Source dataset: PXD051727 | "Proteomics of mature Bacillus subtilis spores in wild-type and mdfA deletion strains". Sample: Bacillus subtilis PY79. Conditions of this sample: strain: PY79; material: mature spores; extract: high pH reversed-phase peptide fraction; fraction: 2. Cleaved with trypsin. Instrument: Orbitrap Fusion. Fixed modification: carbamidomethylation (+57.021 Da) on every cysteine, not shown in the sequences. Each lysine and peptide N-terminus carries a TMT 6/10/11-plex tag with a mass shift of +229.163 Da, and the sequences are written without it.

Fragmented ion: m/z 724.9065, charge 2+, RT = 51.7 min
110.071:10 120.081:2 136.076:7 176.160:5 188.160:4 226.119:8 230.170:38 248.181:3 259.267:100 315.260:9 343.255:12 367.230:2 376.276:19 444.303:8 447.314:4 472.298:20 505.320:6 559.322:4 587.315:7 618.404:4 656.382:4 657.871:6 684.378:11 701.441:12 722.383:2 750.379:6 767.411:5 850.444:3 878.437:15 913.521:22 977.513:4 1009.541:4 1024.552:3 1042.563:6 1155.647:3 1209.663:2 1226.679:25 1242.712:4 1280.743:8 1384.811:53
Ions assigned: 376.28 (y1), 505.32 (y2), 618.40 (y3), 977.51 (y6), 343.26 (b1), 472.30 (b2), 684.38 (b4), 701.44 (y4-CH4SO), 913.52 (y6-CH4SO), 1042.56 (y7-CH4SO), 767.41 (b5-CH4SO), 1009.54 (b7-CH4SO), 315.26 (a1), 444.30 (a2), 656.38 (a4), 230.17 (cleaved tag)
Matches:
- LEPDM(+15.99)LEK, probability 0.99
Mods: oxidation on M5
Chemical formula: C58[13C]8H111N11[15N]2O20S
Calculated monoisotopic mass: 1447.7998 Da
Precursor error: -0.9 ppm
Backbone bonds with an ion: 6 of 7
Organism: Bacillus subtilis
Measured neutral mass: 1447.798 Da